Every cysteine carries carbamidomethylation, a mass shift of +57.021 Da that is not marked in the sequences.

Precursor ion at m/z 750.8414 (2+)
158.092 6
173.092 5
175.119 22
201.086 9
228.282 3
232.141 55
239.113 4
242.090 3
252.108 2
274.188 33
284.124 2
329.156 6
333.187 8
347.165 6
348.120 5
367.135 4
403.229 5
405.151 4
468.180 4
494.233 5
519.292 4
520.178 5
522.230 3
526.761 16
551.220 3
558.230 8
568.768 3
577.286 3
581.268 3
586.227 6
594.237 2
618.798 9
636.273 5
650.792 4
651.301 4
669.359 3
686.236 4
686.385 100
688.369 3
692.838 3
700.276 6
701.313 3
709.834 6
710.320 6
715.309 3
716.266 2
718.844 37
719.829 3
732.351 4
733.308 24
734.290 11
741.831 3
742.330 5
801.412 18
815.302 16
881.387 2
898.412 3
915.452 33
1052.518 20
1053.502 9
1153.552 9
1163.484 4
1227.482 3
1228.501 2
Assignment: AEM[Oxidation]THNDPSVEVR
Conf.: almost certain
Chemical formula: C60H97N19O24S; Precursor error: +0.5 ppm; Explained intensity: 67%; Bonds covered: 10 of 12; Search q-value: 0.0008; Neutral mass: 1499.668 Da
Peak identities: {"y1": 175.119, "y2": 274.188, "y3": 403.229, "y6": 686.385, "y7": 801.412, "y8": 915.452, "y9": 1052.518, "y9^2+": 526.761, "y10": 1153.552, "y10^2+": 577.286, "y11^2+": 650.792, "y12^2+": 715.309, "b2": 201.086, "b3": 348.120, "b5": 586.227, "b6": 700.276, "b7": 815.302, "b11": 1227.482, "y1-NH3": 158.092, "y6-NH3": 669.359, "y8-NH3": 898.412, "y10-NH3^2+": 568.768, "y11-CH4SO^2+": 618.798, "b3-CH4SO": 284.124, "b5-CH4SO": 522.230, "b6-CH4SO": 636.273, "a2": 173.092, "a5": 558.230, "parent-CH4SO^2+": 718.844, "parent-H2O^2+": 741.831, "parent-NH3^2+": 742.330, "int(TH)": 239.113, "int(HN)": 252.108, "int(HND)": 367.135}

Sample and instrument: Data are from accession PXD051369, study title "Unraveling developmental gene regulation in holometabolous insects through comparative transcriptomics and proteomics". The sample analysed here came from Bombyx mori. Recorded for this sample: material: whole animal; time: egg, freshly laid (white); stage: egg. Proteins were subjected to digestion with trypsin. Recorded with HCD fragmentation (instrument: Orbitrap Exploris 480).